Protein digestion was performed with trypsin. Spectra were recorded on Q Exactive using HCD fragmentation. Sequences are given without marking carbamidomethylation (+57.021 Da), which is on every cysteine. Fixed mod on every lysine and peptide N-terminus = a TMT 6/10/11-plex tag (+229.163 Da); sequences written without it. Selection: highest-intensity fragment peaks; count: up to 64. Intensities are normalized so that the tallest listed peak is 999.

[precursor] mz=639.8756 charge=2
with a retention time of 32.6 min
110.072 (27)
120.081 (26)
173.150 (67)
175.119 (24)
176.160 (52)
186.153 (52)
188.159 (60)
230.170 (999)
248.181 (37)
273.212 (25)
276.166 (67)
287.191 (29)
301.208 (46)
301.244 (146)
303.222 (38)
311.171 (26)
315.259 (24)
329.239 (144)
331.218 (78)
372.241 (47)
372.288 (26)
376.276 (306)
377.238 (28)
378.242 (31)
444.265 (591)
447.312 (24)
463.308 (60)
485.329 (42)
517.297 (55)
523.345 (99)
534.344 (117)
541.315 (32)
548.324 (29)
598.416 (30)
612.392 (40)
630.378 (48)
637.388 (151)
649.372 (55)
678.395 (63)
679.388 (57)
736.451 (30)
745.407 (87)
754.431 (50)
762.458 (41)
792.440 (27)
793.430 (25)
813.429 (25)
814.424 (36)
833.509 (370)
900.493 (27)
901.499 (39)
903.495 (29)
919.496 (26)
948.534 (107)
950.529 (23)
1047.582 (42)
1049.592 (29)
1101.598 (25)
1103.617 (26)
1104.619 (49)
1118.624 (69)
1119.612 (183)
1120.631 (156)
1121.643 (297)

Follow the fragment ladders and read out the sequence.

Charge 2+ and m/z 639.8756 put the neutral mass of the precursor at 1277.737 Da.

y series | from C-terminus | start H2O + H+ (19.018):
y1 376.276: +357.258 = K(+229.16)
y2 447.312: +71.036 = A
y3 534.344: +87.032 = S
y4 649.372: +115.028 = D
y5 762.458: +113.086 = L/I
y6 948.534: +186.076 = W
From the final y ion to the full peptide (MH+): 330.21 = T with the terminal +229.16

In the b series, reading runs from the N-terminus and begins at a proton (1.007):
b1 331.218: +330.211 = T with the terminal +229.16
b2 517.297: +186.079 = W
b3 630.378: +113.081 = L/I
b4 745.407: +115.029 = D
Taking water and the last b ion from MH+ leaves 515.33 = a gap that this step does not resolve

Result: TWLDSAK, 1277.739 Da (calculated). Note that the steps do not separate L from I.

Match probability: 99%
Peaks accounted for: {"whole tag": 230.170, "a1": 303.222, "b1": 331.218, "y1": 376.276, "y2": 447.312, "b2": 517.297, "y3": 534.344, "b3": 630.378, "y4": 649.372, "b4": 745.407, "y5": 762.458, "b5-H2O": 814.424, "y6": 948.534}